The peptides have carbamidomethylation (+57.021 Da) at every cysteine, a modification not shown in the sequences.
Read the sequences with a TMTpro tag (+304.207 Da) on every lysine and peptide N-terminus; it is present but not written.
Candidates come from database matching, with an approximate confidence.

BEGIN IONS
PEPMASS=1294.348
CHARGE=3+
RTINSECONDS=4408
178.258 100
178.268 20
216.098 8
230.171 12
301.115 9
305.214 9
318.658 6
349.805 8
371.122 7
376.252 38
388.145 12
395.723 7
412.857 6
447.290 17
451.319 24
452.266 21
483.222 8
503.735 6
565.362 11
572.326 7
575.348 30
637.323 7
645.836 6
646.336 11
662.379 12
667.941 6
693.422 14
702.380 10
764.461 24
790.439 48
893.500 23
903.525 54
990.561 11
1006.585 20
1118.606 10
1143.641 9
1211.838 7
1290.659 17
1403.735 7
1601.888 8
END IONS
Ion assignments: y1 +K (451.319) | y2 +N (565.362) | y3 +Q (693.422) | y4 +A (764.461) | y5 +E (893.500) | y6 +L (1006.585) | y7 +H (1143.641) | y7 2+ (572.326) | b1 +A (376.252) | b2 +A (447.290) | tag ion (305.214)
Best candidate: AAIANLCIGDLITAIDGEDTSSMTHLEAQNK
Reliability: 90%
Next best: none found
Modifications: only the fixed ones
Share of listed intensity explained: 29%
Cleavages seen: 9 of 30
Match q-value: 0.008
From protein: PDZ and LIM domain protein 1 (Pdlim1, O70400)
Taxon: Mus musculus

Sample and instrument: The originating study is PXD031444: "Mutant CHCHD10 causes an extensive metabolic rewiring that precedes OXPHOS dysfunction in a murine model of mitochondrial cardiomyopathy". The sample under study is from Mus musculus. Conditions of this sample: material: heart. Peptides were produced with trypsin as the protease. These are HCD spectra acquired on Orbitrap Fusion Lumos.